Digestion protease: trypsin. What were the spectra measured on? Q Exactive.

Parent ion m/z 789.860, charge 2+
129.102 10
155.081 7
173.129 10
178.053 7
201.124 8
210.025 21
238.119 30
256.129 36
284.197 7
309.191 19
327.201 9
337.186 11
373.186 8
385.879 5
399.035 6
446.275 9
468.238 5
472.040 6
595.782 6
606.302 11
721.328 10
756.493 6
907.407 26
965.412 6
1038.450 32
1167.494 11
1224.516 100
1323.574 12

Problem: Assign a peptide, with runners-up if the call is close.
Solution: GPTVGEMWDC[Carbamidomethyl]ASLR
Reliability: 99%
Competing matches: none in contention

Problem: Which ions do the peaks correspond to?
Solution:
ion	m/z
b2+	155.081
int. TV-CO	173.129
int. TV	201.124
b3-H2O+	238.119
b3+	256.129
b4-H2O+	337.186
y4+	446.275
y5+	606.302
y6+	721.328
y7+	907.407
y8+	1038.450
y9+	1167.494
y10+	1224.516
y11+	1323.574

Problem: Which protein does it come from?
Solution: Domain of unknown function DB domain-containing protein (dao-2, Q86LS4), residues 63 to 76.

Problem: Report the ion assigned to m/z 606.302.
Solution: Identity of m/z 606.302: y5+ - the last 5 residues (CASLR), charge 1+.

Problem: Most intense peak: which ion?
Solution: m/z: 1224.516 | Ion: y10+ | Description: the last 10 residues (GEMWDCASLR), charge 1+

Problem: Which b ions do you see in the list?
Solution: b2 and b3.